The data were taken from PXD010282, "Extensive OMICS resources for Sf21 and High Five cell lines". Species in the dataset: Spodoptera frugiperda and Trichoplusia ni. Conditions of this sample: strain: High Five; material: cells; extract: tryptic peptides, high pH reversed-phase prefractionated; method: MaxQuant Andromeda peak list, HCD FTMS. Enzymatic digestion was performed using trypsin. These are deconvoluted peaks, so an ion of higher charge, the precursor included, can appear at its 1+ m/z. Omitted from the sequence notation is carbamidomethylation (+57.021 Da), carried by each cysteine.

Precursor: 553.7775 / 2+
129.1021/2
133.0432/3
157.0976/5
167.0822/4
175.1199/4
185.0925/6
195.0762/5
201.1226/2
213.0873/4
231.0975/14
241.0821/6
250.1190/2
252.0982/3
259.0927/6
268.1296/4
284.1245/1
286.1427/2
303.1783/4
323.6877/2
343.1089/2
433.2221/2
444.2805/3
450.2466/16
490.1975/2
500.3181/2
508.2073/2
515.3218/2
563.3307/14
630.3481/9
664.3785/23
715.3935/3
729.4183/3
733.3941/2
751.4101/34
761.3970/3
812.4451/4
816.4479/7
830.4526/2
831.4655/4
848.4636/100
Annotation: 175.12 = y1 +R; 303.18 = y2 +Q; 450.25 = y3 +F; 563.33 = y4 +L; 664.38 = y5 +T; 751.41 = y6 +S; 848.46 = y7 +P; 259.09 = b2 +EE; 433.22 = y3-NH3; 323.69 = y5-H2O²⁺; 733.39 = y6-H2O; 830.45 = y7-H2O; 241.08 = b2-H2O; 231.10 = a2; 157.10 = PS-CO internal; 167.08 = PS-H2O internal; 185.09 = PS internal; 268.13 = PST-H2O internal; 286.14 = PST internal
Best match: EEPSTLFQR (99%)
PTMs: none; Share of listed intensity explained: 78%; Bond coverage: 7 of 8